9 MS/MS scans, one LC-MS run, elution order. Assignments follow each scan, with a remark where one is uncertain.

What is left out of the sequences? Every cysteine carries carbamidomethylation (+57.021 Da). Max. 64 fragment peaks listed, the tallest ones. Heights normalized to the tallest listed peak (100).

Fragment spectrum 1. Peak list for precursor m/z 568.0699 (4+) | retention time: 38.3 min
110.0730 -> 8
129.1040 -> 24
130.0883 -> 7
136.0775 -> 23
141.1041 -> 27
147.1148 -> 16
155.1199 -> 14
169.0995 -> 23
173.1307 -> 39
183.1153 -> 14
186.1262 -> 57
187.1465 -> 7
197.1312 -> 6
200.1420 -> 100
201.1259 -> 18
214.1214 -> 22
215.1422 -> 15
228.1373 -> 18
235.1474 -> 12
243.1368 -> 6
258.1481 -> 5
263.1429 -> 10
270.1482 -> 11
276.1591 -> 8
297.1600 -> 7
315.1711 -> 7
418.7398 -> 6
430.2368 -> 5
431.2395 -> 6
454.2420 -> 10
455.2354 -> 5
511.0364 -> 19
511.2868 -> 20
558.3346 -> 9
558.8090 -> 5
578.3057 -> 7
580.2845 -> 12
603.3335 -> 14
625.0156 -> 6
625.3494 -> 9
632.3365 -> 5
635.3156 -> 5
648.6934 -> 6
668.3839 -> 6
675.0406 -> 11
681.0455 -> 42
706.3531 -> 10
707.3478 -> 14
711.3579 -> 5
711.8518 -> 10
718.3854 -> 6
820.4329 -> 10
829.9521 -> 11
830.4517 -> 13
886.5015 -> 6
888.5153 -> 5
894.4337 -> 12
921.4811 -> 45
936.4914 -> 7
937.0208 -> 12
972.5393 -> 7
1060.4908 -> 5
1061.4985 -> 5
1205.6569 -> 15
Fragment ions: 147.11: y1 | 276.16: y2 | 888.52: y7 | 1205.66: y10 | 603.33: y10²⁺ | 829.95: y14²⁺ | 886.50: y15²⁺ | 937.02: y16²⁺ | 625.02: y16³⁺ | 972.54: y17²⁺ | 648.69: y17³⁺ | 681.05: y18³⁺ | 511.04: y18⁴⁺ | 228.14: b2 | 129.10: y1-H2O | 130.09: y1-NH3 | 258.15: y2-H2O | 200.14: a2 | 270.15: int. PAT | 110.07: imm(H) | 136.08: imm(Y) | 511.29: y18⁴⁺ iso1 | 625.35: y16³⁺ iso1 | 830.45: y14²⁺ iso1
Peptide candidates:
  NIPATITSHKPGYLIKEEEK picked at isotope +1 | 90%
Calculated monoisotopic mass: 2267.2161 Da
Backbone bonds with an ion: 9 of 19

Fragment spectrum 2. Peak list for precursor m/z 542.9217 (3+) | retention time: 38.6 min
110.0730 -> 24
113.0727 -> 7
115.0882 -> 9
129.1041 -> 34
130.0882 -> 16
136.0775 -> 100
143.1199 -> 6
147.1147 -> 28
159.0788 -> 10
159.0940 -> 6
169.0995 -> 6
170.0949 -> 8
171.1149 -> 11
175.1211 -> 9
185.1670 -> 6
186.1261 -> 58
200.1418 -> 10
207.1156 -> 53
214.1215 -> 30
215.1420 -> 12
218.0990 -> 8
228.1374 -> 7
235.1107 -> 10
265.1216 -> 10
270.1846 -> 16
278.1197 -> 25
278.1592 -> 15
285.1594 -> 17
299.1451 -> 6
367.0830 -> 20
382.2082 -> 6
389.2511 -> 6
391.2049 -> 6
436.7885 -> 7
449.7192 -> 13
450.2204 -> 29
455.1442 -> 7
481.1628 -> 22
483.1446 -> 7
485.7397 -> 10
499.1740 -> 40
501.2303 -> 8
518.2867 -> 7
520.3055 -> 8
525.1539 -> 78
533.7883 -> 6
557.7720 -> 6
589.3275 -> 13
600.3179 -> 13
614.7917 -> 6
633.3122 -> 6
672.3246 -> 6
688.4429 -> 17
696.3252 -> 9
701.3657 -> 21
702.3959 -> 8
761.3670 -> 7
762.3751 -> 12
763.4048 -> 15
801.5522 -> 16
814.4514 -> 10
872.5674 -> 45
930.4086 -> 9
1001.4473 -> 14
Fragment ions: 147.11: y1 | 672.32: y5 | 930.41: y7 | 1001.45: y8 | 501.23: y8²⁺ | 557.77: y9²⁺ | 614.79: y10²⁺ | 696.33: y11²⁺ | 235.11: b2 | 129.10: y1-H2O | 130.09: y1-NH3 | 207.12: a2 | 391.20: int. YNL | 110.07: imm(H) | 136.08: imm(Y)
Peptide candidates:
  AYYNLAEEHDCIK picked at isotope +1 | 98%
Calculated monoisotopic mass: 1624.7192 Da
Backbone bonds with an ion: 7 of 12

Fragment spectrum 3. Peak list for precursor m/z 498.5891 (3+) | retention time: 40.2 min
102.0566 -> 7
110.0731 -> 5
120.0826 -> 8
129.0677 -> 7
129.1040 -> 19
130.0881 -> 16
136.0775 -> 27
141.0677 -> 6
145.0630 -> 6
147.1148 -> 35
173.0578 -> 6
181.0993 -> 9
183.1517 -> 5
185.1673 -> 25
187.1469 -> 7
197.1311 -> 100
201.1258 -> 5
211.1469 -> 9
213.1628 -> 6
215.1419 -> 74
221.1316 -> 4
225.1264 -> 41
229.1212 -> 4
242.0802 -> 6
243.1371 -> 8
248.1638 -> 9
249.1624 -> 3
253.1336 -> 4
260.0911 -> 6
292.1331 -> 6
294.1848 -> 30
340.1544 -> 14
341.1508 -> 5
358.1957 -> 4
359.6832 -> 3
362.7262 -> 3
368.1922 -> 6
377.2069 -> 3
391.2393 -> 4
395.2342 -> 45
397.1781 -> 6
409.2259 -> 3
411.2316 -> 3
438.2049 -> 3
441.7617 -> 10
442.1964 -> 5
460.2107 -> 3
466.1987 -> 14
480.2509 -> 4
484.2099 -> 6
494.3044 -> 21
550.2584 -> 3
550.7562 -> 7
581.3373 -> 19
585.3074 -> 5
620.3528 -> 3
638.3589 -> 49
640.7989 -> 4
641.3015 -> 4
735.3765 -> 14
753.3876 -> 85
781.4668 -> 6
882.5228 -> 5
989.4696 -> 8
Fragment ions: 147.11: y1 | 377.21: y3 | 585.31: y5 | 989.47: y8 | 640.80: y10²⁺ | 213.16: b2 | 129.10: y1-H2O | 130.09: y1-NH3 | 550.76: y9-NH3²⁺ | 185.17: a2 | 102.06: imm(E) | 110.07: imm(H) | 136.08: imm(Y) | 641.30: y10²⁺ iso1
Peptide candidates:
  VIYQCMLHATEK picked at isotope +1 | 60%

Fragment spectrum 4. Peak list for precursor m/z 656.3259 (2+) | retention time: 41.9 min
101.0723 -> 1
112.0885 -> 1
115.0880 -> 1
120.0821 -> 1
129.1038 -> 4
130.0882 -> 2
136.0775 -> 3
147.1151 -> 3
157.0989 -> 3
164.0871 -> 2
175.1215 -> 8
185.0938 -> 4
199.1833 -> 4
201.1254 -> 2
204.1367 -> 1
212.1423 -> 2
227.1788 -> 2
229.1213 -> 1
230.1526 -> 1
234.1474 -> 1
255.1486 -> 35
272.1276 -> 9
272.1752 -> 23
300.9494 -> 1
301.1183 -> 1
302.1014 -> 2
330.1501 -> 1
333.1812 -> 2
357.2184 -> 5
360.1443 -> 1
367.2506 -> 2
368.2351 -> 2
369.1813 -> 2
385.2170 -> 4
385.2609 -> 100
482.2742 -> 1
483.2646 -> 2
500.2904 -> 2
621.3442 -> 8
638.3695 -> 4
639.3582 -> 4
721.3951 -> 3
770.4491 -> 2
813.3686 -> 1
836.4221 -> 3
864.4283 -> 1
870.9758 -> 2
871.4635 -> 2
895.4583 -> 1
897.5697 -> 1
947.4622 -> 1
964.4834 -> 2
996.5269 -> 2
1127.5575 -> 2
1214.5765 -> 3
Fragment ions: 147.12: y1 | 333.18: y3 | 721.40: y7 | 836.42: y8 | 964.48: y9 | 1127.56: y10 | 1214.58: y11 | 185.09: b2 | 129.10: y1-H2O | 130.09: y1-NH3 | 947.46: y9-NH3 | 330.15: b3-H2O | 157.10: a2 | 101.07: imm(Q) | 120.08: imm(F) | 136.08: imm(Y)
Peptide candidates:
  PSYQDGAFLGEK | 90%
Calculated monoisotopic mass: 1310.6143 Da
Precursor error: +17.5 ppm
Backbone bonds with an ion: 7 of 11
Termini: one end was not made by the enzyme

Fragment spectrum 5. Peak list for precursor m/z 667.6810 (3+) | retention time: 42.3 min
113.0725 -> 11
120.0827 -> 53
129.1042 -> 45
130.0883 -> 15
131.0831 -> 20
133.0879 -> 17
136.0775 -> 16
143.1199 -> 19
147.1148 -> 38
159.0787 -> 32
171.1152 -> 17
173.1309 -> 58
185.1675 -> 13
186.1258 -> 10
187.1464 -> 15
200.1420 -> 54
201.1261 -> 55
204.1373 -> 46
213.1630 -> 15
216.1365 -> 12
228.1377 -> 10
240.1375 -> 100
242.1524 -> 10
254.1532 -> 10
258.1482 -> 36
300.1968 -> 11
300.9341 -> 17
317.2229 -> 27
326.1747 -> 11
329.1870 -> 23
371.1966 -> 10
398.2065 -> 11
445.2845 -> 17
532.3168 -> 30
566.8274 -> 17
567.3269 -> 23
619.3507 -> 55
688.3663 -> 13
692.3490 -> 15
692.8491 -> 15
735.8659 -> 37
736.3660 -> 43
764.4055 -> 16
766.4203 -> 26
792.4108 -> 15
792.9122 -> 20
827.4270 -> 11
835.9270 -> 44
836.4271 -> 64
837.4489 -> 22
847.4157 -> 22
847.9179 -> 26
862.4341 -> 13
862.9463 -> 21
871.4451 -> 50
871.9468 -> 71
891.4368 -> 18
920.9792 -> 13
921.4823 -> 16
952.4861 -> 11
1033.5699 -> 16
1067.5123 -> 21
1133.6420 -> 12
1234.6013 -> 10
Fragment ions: 147.11: y1 | 204.14: y2 | 317.22: y3 | 445.28: y5 | 532.32: y6 | 619.35: y7 | 766.42: y8 | 952.49: y10 | 1067.51: y11 | 692.35: y14²⁺ | 735.87: y15²⁺ | 792.41: y16²⁺ | 835.93: y17²⁺ | 871.45: y18²⁺ | 920.98: y19²⁺ | 159.08: b2 | 258.15: b3 | 329.19: b4 | 129.10: y1-H2O | 130.09: y1-NH3 | 186.13: y2-H2O | 300.20: y3-NH3 | 862.43: y18-H2O²⁺ | 240.14: b3-H2O | 398.21: b5-H2O | 131.08: a2 | 143.12: int. VA-CO | 171.12: int. VA | 173.13: int. TV-CO | 201.13: int. TV | 216.14: int. SK | 242.15: int. GAL | 120.08: imm(F) | 692.85: y14²⁺ iso1 | 736.37: y15²⁺ iso1 | 792.91: y16²⁺ iso1 | 836.43: y17²⁺ iso1 | 871.95: y18²⁺ iso1 | 921.48: y19²⁺ iso1
Peptide candidates:
  GTVASLSTSKDDAFSSGALGK picked at isotope +2 | 99%
Calculated monoisotopic mass: 1997.9906 Da
Backbone bonds with an ion: 15 of 20

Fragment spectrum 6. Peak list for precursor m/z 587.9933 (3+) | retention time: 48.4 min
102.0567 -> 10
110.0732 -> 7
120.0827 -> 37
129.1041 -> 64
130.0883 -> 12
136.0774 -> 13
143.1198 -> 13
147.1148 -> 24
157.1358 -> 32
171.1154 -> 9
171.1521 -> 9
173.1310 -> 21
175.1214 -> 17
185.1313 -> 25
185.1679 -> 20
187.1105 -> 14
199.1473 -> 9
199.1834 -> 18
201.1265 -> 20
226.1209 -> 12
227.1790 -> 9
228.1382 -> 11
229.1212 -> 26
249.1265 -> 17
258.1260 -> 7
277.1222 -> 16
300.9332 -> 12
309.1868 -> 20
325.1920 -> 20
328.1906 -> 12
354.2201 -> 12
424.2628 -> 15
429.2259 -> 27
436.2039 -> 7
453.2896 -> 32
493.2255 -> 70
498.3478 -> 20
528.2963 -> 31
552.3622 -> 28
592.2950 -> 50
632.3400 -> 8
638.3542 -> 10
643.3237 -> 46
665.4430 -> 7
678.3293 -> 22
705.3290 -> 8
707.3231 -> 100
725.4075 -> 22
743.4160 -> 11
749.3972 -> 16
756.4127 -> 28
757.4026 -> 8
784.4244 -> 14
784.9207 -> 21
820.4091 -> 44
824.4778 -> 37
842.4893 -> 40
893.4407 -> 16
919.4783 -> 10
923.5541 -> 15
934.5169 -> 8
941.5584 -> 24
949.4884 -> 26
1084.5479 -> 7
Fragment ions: 175.12: y1 | 436.20: y3 | 493.23: y4 | 592.30: y5 | 707.32: y6 | 820.41: y7 | 919.48: y8 | 277.12: b2 | 743.42: b7 | 842.49: b8 | 941.56: b9 | 429.23: y4-CH4SO | 528.30: y5-CH4SO | 643.32: y6-CH4SO | 756.41: y7-CH4SO | 725.41: b7-H2O | 824.48: b8-H2O | 923.55: b9-H2O | 784.92: b15-H2O²⁺ | 102.06: a1 | 249.13: a2 | 226.12: int. PGA | 228.14: int. GAV | 325.19: int. PGAV | 328.19: int. VID | 354.22: int. KPGA | 424.26: int. PGAVV | 120.08: imm(F)
Peptide candidates:
  EFIKPGAVVIDVGM[Oxidation]NR picked at isotope +1 | 99%
Calculated monoisotopic mass: 1759.9291 Da
Backbone bonds with an ion: 9 of 15

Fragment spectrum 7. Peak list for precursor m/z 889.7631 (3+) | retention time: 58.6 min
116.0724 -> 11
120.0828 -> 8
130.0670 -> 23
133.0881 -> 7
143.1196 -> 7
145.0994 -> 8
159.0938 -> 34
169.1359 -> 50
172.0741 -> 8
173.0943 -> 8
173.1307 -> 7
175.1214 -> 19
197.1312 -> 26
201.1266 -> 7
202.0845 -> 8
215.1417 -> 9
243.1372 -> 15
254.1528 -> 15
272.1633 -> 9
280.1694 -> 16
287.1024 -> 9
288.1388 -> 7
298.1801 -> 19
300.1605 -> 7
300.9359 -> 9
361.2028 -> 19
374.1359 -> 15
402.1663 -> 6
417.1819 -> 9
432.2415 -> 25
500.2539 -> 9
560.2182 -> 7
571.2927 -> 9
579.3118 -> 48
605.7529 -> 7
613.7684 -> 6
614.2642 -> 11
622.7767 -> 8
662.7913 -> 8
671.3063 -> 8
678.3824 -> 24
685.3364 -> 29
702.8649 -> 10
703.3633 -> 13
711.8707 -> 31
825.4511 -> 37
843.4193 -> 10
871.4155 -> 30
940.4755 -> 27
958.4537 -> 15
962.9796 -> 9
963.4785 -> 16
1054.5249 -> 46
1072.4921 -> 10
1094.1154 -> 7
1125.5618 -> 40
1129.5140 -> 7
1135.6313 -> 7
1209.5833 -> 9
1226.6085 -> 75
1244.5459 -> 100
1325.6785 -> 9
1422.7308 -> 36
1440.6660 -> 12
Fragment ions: 175.12: y1 | 361.20: y2 | 432.24: y3 | 579.31: y4 | 678.38: y5 | 825.45: y6 | 940.48: y7 | 1054.52: y8 | 1125.56: y9 | 1226.61: y10 | 1325.68: y11 | 1422.73: y12 | 711.87: y12²⁺ | 500.25: b4 | 571.29: b5 | 685.34: b6 | 871.42: b7 | 958.45: b8 | 1072.49: b9 | 1129.51: b10 | 1244.55: b11 | 622.78: b11²⁺ | 671.31: b12²⁺ | 1440.67: b13 | 1209.58: y10-NH3 | 702.86: y12-H2O²⁺ | 703.36: y12-NH3²⁺ | 613.77: b11-H2O²⁺ | 614.26: b11-NH3²⁺ | 662.79: b12-NH3²⁺ | 843.42: a7 | 145.10: int. TA-CO | 169.14: int. PV-CO | 172.07: int. NG | 173.09: int. TA | 173.13: int. VT-CO | 197.13: int. PV | 201.13: int. VT | 202.08: int. SN | 254.15: int. VTA-H2O | 272.16: int. VTA | 280.17: int. PVT-H2O | 287.10: int. NGD | 298.18: int. PVT | 374.14: int. SNGD | 402.17: int. TAND | 120.08: imm(F) | 159.09: imm(W)
Peptide candidates:
  IRDDANWSNGDPVTANDFVFAWR picked at isotope +1 | 99%
Calculated monoisotopic mass: 2665.2310 Da
Backbone bonds with an ion: 19 of 22

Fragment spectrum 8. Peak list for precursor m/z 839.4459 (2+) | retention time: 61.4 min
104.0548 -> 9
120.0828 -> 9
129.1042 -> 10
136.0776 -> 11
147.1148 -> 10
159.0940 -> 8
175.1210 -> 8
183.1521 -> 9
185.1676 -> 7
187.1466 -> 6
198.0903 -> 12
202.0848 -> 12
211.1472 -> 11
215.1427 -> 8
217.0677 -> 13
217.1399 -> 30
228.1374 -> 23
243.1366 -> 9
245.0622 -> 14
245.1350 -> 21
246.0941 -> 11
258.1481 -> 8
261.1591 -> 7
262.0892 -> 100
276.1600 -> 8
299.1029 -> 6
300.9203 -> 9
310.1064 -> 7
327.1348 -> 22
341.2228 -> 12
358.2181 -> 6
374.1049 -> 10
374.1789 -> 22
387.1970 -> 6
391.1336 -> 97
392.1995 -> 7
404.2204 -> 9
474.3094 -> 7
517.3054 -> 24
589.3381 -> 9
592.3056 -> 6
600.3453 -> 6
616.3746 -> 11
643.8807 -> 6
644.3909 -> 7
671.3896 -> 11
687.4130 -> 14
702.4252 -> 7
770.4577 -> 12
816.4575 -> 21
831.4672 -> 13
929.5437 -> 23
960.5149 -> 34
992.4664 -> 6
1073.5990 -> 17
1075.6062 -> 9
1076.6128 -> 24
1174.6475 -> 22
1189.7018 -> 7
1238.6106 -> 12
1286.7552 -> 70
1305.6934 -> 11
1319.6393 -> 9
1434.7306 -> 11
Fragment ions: 147.11: y1 | 276.16: y2 | 404.22: y3 | 517.31: y4 | 616.37: y5 | 687.41: y6 | 816.46: y7 | 929.54: y8 | 1076.61: y9 | 1189.70: y10 | 1286.76: y11 | 643.88: y11²⁺ | 262.09: b2 | 391.13: b3 | 129.10: y1-H2O | 258.15: y2-H2O | 387.20: y3-NH3 | 198.09: b2-CH4SO | 245.06: b2-NH3 | 327.13: b3-CH4SO | 374.10: b3-NH3 | 183.15: int. PL-CO | 211.15: int. PL | 215.14: int. LE-CO | 243.14: int. LE | 341.22: int. VLQ | 358.22: int. PLF | 600.35: int. PLFLE | 671.39: int. PLFLEA | 104.05: imm(M) | 120.08: imm(F)
Peptide candidates:
  M[Oxidation]NEPLFLEAVLQEK picked at isotope +1 | 99%
Calculated monoisotopic mass: 1675.8491 Da
Backbone bonds with an ion: 12 of 13

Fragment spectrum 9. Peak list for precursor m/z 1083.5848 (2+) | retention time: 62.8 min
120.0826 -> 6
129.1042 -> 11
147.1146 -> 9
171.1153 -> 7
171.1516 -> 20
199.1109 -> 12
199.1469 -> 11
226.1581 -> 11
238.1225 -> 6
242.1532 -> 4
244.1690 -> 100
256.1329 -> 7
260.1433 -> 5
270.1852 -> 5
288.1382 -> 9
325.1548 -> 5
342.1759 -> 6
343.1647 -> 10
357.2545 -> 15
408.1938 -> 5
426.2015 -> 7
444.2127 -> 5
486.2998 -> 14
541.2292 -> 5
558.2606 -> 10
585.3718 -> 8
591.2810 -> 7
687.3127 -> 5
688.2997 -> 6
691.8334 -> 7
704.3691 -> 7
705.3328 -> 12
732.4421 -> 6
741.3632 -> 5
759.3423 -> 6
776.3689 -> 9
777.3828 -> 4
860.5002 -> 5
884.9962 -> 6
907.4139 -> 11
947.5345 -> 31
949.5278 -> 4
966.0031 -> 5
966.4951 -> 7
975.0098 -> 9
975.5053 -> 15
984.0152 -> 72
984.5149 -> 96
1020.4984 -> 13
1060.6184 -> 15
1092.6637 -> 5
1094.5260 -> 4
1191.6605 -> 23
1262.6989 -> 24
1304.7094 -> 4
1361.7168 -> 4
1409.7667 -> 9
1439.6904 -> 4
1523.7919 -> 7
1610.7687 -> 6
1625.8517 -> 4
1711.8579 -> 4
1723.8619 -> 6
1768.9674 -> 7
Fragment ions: 147.11: y1 | 244.17: y2 | 357.25: y3 | 486.30: y4 | 585.37: y5 | 732.44: y6 | 860.50: y7 | 947.53: y8 | 1060.62: y9 | 1191.66: y10 | 1262.70: y11 | 1409.77: y12 | 984.02: y18²⁺ | 199.15: b2 | 129.10: y1-H2O | 226.16: y2-H2O | 975.01: y18-H2O²⁺ | 975.51: y18-NH3²⁺ | 171.15: a2 | 171.12: int. PT-CO | 199.11: int. PT | 238.12: int. PTG-H2O | 256.13: int. PTG | 343.16: int. PTGS | 444.21: int. PTGST | 558.26: int. PTGSTN | 120.08: imm(F) | 984.51: y18²⁺ iso1
Peptide candidates:
  VVPTGSTNFAMISQFVEIPK picked at isotope +1 | 95%
  VVPTGSTN[Deamidated]FAMISQFVEIPK | 5%
Calculated monoisotopic mass: 2164.1238 Da
Backbone bonds with an ion: 13 of 19

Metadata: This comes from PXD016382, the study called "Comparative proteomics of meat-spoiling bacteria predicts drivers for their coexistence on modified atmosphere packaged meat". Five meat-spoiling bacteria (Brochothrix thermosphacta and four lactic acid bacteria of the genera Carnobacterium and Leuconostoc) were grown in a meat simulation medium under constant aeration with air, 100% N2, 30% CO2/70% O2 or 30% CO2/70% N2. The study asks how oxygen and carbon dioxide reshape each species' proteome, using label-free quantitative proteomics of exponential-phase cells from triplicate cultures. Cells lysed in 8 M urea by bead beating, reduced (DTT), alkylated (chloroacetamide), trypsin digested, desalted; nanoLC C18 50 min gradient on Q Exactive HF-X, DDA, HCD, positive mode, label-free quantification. Experimental condition: material: bacterial cells; medium: meat simulation medium; time: exponential growth phase. Peptides were produced with trypsin as the protease. Mass spectrometer: Q Exactive HF-X. Fragmentation method: HCD.